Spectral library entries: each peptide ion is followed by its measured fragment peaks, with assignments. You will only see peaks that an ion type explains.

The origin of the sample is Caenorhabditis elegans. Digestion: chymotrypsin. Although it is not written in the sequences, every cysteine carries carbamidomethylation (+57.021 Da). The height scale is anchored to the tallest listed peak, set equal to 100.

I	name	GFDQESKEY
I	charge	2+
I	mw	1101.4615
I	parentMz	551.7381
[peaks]
(120.081,47) "immonium F" | (136.076,17) "immonium Y" | (177.102,100) "a2"
(182.081,23) "y1" | (198.124,3) "internal SK-H2O" | (205.097,27) "b2"
(216.134,20) "internal SK" | (240.098,8) "internal QE-H2O" | (244.093,22) "internal DQ"
(258.109,5) "internal QE" | (263.103,6) "internal FD" | (293.113,15) "y2-H2O"
(320.124,9) "b3" | (327.167,9) "internal ESK-H2O" | (345.177,10) "internal ESK"
(355.125,3) "internal DQE-H2O" | (373.136,9) "internal DQE" | (439.220,14) "y3"
(460.168,5) "internal DQES" | (474.220,6) "internal ESKE" | (508.241,3) "y4-H2O"
(526.252,16) "y4" | (637.283,5) "y5-H2O" | (655.295,6) "y5"
(765.343,4) "y6-H2O" | (766.329,9) "y6-NH3" | (783.353,3) "y6"
(898.380,8) "y7" | (903.385,3) "b8-H2O" | (921.396,5) "b8"
Conf.: almost certain

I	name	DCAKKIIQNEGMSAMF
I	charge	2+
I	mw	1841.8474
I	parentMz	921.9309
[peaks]
(159.077,20) "internal SA" | (166.086,19) "y1" | (200.140,32) "internal AK"
(242.150,23) "internal IQ" | (244.093,39) "internal NE" | (248.070,15) "a2"
(258.090,17) "internal GMS-H2O" | (272.107,19) "internal MSA-H2O" | (276.065,65) "b2"
(276.102,17) "internal GMS" | (290.117,19) "internal MSA" | (297.127,56) "y2"
(301.115,30) "internal NEG" | (347.102,57) "b3" | (475.200,16) "b4"
(527.771,15) "b9-NH3 2+" | (585.282,22) "b5-H2O" | (600.807,21) "b10 2+"
(603.292,60) "b5" | (629.318,23) "b11 2+" | (698.367,27) "b6-H2O"
(716.378,100) "b6" | (729.346,24) "b13-H2O 2+" | (829.462,41) "b7"
(957.522,30) "b8" | (1054.532,15) "b9-NH3" | (1071.555,22) "b9"
Conf.: almost certain

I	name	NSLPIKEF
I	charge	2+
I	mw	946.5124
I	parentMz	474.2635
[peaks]
(120.081,18) "immonium F" | (166.086,17) "y1" | (173.129,14) "internal SL-CO"
(174.088,49) "a2" | (183.113,4) "internal SL-H2O" | (183.149,49) "internal LP-CO"
(184.072,21) "b2-H2O" | (201.124,4) "internal SL" | (202.083,55) "b2"
(211.144,38) "internal LP" | (240.134,30) "internal KE-H2O" | (242.187,19) "internal IK"
(258.145,10) "internal KE" | (277.119,18) "y2-H2O" | (295.129,4) "y2"
(297.156,34) "b3-H2O" | (315.167,36) "b3" | (324.228,3) "internal LPI"
(339.239,35) "internal PIK" | (371.229,7) "internal IKE" | (405.214,3) "y3-H2O"
(423.224,92) "y3" | (452.324,3) "internal LPIK" | (468.282,59) "internal PIKE"
(536.309,15) "y4" | (615.350,5) "y5-H2O" | (633.361,100) "y5"
(746.445,6) "y6"
Conf.: almost certain

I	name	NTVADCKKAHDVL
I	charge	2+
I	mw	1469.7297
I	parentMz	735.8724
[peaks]
(187.108,10) "internal DV-CO" | (188.103,57) "a2" | (198.088,54) "b2-H2O"
(200.140,10) "internal KA" | (215.103,12) "internal DV" | (216.098,100) "b2"
(253.093,20) "internal HD" | (289.134,11) "internal CK" | (297.156,42) "b3-H2O"
(315.167,30) "b3" | (324.131,12) "internal AHD" | (423.201,9) "internal AHDV"
(483.258,18) "y4" | (554.295,15) "y5" | (578.793,15) "y10 2+"
(612.280,11) "b11-NH3 2+" | (670.328,11) "b12 2+" | (678.854,9) "y12 2+"
(682.391,19) "y6" | (810.485,10) "y7" | (970.514,28) "y8"
(1085.543,31) "y9" | (1138.572,12) "y10-H2O" | (1156.581,66) "y10"
(1240.578,18) "b11" | (1255.651,36) "y11"
Conf.: almost certain